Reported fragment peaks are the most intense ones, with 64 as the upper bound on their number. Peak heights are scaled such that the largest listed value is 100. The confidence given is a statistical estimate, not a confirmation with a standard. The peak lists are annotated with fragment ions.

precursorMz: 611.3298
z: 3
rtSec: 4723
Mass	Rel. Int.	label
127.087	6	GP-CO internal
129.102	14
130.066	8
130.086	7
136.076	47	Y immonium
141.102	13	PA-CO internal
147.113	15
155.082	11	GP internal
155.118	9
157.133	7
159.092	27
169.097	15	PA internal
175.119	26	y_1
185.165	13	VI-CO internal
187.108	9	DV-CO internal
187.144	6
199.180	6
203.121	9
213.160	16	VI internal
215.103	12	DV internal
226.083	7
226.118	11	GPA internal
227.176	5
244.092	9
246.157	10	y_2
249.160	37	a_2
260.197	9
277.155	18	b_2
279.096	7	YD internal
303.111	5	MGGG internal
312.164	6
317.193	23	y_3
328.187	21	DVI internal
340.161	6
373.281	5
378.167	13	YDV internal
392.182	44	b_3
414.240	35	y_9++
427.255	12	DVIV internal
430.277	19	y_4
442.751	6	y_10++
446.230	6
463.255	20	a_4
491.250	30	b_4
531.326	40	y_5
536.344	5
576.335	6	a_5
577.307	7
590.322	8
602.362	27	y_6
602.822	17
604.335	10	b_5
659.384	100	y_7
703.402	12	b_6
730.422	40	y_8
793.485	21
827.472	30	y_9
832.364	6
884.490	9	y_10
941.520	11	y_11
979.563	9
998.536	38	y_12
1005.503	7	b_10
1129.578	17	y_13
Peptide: LYDVIVMGGGPAGATLAAR
Estimated probability: 99%
Backbone bonds with an ion: 17 of 18; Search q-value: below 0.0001; Protein match: Tryptophan halogenase (MXAN_1285, Q1DCT1); Organism: Myxococcus xanthus

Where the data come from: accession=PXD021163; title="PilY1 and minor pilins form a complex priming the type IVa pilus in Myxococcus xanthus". Sampled organism(s): Myxococcus xanthus DK 1622. Recorded for this sample: strain: DK1622 derivative. Protease used: trypsin. The experiment used Q Exactive as its mass spectrometer.